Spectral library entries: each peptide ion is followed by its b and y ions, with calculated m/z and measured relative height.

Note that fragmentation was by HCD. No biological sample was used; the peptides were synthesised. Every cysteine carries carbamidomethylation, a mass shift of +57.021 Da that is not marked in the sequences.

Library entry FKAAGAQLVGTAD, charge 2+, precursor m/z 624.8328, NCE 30
134.045 21 y1
205.082 100 y2
276.171 24 b2
306.130 15 y3
337.685 9 b7(2+)
347.208 9 b3
363.151 29 y4
394.227 20 b8(2+)
418.245 9 b4
443.761 11 b9(2+)
462.219 20 y5
472.272 6 b10(2+)
475.266 7 b5
522.795 9 b11(2+)
546.303 19 b6
558.314 4 b12(2+)
575.304 7 y6
674.362 29 b7
703.362 3 y7
787.446 50 b8
831.421 1 y9
886.515 54 b9
902.458 1 y10
943.536 18 b10
1044.584 18 b11
1101.590 1 y12
1115.621 1 b12

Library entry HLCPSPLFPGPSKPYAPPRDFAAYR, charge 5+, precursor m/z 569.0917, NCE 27
175.119 3 y1
251.150 2 b2
298.136 7 b5(2+)
346.663 4 b6(2+)
403.205 2 b7(2+)
411.181 6 b3
475.242 3 y12(3+)
476.739 1 b8(2+)
546.783 3 y9(2+)
560.285 3 b15(3+)
579.302 11 y15(3+)
582.301 2 y10(2+)
595.266 9 b5
598.309 15 y16(3+)
630.660 100 y17(3+)
679.683 16 y18(3+)
712.359 21 y12(2+)
717.378 2 y19(3+)
749.729 5 y20(3+)
776.407 3 y13(2+)
805.403 25 b7
868.449 4 y15(2+)
945.487 5 y17(2+)
952.471 6 b8

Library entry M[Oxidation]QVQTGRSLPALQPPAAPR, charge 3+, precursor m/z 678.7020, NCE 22
256.153 3 y5(2+)
272.172 2 y2
276.101 12 b2
304.679 40 y6(2+)
343.209 1 y3
368.709 2 y7(2+)
375.170 10 b3
409.203 1 b7(2+)
414.246 1 y4
425.251 1 y8(2+)
452.719 6 b8(2+)
503.228 3 b4
509.296 21 y10(2+)
511.299 10 y5
557.787 4 b10(2+)
565.838 1 y11(2+)
593.306 22 b11(2+)
604.276 1 b5
608.352 100 y6
609.354 28 y12(2+)
649.848 22 b12(2+)
713.877 47 b13(2+)
715.915 3 y14(2+)
736.410 16 y7
762.404 2 b14(2+)
766.439 6 y15(2+)
817.398 1 b7
830.468 18 y16(2+)
849.494 4 y8
880.002 14 y17(2+)
881.967 1 b17(2+)
904.431 1 b8
920.531 2 y9
944.032 1 y18(2+)
1017.515 31 b9
1185.604 3 b11
1298.688 6 b12
1426.747 9 b13

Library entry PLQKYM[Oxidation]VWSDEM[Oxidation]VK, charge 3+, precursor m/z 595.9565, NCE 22
147.113 5 y1
211.144 25 b2
339.203 12 b3
389.202 6 b6(2+)
438.736 20 b7(2+)
455.702 6 y7(2+)
467.298 3 b4
522.259 11 y4
531.776 31 b8(2+)
575.292 54 b9(2+)
632.805 4 b10(2+)
637.286 13 y5
724.318 71 y6
724.333 71 y11(2+)
770.844 4 b12(2+)
788.363 100 y12(2+)
844.905 40 y13(2+)
876.465 10 b7
910.398 28 y7
1009.466 6 y8

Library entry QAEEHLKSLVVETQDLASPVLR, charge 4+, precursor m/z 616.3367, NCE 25
175.119 6 y1
200.103 3 b2
242.666 18 y4(2+)
286.182 40 y5(2+)
288.203 3 y2
329.146 2 b3
387.271 3 y3
455.245 3 b12(3+)
484.324 52 y4
488.928 5 b13(3+)
499.785 4 y9(2+)
531.614 3 b14(3+)
550.309 3 y10(2+)
568.309 5 b10(2+)
569.956 40 b15(3+)
571.356 75 y5
617.843 9 b11(2+)
631.330 7 b17(3+)
642.393 100 y6
660.341 5 b18(3+)
682.364 20 b12(2+)
732.888 11 b13(2+)
755.477 14 y7
763.409 7 b21(3+)
796.918 6 b14(2+)
854.431 71 b15(2+)
870.504 27 y8
910.973 9 b16(2+)
946.492 7 b17(2+)

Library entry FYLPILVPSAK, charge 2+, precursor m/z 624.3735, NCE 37
147.113 3 y1
218.150 7 y2
305.182 5 y3
311.139 45 b2
402.235 100 y4
412.766 13 y8(2+)
424.223 1 b3
469.308 1 y9(2+)
501.303 14 y5
521.276 1 b4
614.387 21 y6
727.471 9 y7
824.524 25 y8
937.608 2 y9
1100.671 1 y10

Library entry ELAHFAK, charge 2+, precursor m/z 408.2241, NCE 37
147.113 100 y1
218.150 47 y2
226.119 4 b4(2+)
243.134 14 b2
251.642 30 y4(2+)
287.161 6 y5(2+)
365.218 84 y3
502.277 28 y4
573.314 24 y5

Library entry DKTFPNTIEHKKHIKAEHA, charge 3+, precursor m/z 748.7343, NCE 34
227.114 47 y2
244.129 49 b2
345.177 36 b3
356.156 14 y3
427.194 18 y4
492.245 20 b4
555.289 29 y5
599.844 6 y10(2+)
668.373 15 y6
771.431 10 y13(2+)
805.432 26 y7
828.452 9 y14(2+)
876.979 100 y15(2+)
933.526 20 y8
950.513 37 y16(2+)
1001.037 35 y17(2+)
1061.621 7 y9
1198.680 14 y10

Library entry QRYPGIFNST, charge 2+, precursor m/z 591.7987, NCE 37
120.066 29 y1
207.098 19 y2
285.167 27 b2
301.656 3 b5(2+)
321.140 3 y3
448.230 15 b3
602.305 59 b5
715.389 100 b6
862.457 38 b7
976.500 18 b8

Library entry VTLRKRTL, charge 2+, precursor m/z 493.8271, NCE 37
132.102 18 y1
201.123 56 b2
233.150 18 y2
337.227 28 y5(2+)
377.756 69 b6(2+)
389.251 29 y3
428.280 100 b7(2+)
517.346 84 y4
598.404 30 b5

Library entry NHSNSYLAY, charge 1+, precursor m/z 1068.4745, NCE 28
252.109 78 b2
339.141 32 b3
453.184 20 b4
540.216 39 b5
703.279 62 b6
816.363 100 b7
887.401 95 b8
954.432 17 y8